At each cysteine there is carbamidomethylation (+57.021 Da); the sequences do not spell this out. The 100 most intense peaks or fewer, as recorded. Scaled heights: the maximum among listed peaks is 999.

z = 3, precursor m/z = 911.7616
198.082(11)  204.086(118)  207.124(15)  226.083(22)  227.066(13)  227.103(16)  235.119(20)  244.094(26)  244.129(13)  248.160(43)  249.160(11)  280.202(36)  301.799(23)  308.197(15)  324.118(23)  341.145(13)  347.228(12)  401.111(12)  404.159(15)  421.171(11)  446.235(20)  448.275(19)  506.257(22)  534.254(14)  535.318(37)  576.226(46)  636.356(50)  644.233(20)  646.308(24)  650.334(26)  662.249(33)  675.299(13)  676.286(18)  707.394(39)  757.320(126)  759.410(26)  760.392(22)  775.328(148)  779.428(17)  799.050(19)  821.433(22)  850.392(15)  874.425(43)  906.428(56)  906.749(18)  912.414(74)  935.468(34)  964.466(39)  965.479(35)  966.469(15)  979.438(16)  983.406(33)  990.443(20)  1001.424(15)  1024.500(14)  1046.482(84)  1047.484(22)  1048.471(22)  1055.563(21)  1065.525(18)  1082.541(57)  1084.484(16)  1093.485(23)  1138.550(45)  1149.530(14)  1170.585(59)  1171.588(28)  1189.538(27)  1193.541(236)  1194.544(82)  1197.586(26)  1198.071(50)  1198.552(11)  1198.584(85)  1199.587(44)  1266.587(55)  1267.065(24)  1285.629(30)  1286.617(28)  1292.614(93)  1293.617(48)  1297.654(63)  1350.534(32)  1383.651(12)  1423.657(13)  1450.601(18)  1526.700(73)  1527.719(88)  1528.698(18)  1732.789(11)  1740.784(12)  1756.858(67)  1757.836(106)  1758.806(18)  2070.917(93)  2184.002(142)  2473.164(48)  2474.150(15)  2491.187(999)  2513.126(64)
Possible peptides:
#1 QDPPILNEEGNPHVFGDDIAEAAER | 90%
Modified residues: none
Theoretical neutral mass: 2732.2678 Da
Mass error: -1.8 ppm
Intensity explained: 23%
Bond coverage: 10 of 24
Protein match: asparagine--tRNA ligase (SMACR_02218, A0A8S8ZUV0)
Protein's organism: Sordaria macrospora
Ion assignments: b2-H2O = 226.08 | b2-NH3 = 227.07 | b2 = 244.09 | int. PPI = 308.20 | b3-NH3 = 324.12 | b3 = 341.15 | b4-NH3 = 421.17 | y4 = 446.24 | b5-NH3 = 534.25 | y6 = 646.31 | y7 = 759.41 | b7-H2O = 760.39 | y8 = 874.43 | b18-NH3²⁺ = 979.44 | y10 = 1046.48 | y10 13C = 1047.48 | b11-H2O = 1189.54 | y11 = 1193.54 | y11 13C = 1194.54 | y12 = 1292.61 | y12 13C = 1293.62 | b13-H2O = 1423.66 | y14 = 1526.70 | b19-NH3 = 2070.92 | y23-NH3 = 2473.16 | y23-NH3 13C = 2474.15

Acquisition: Organism of origin: Sordaria macrospora. Sample conditions: strain: R19027 (wild type); genotype: wild type; genome: PRJNA391581; material: mycelium; time: 7 days; medium: BMM liquid medium; method: trypsin digestion, pH 8. Digest: trypsin.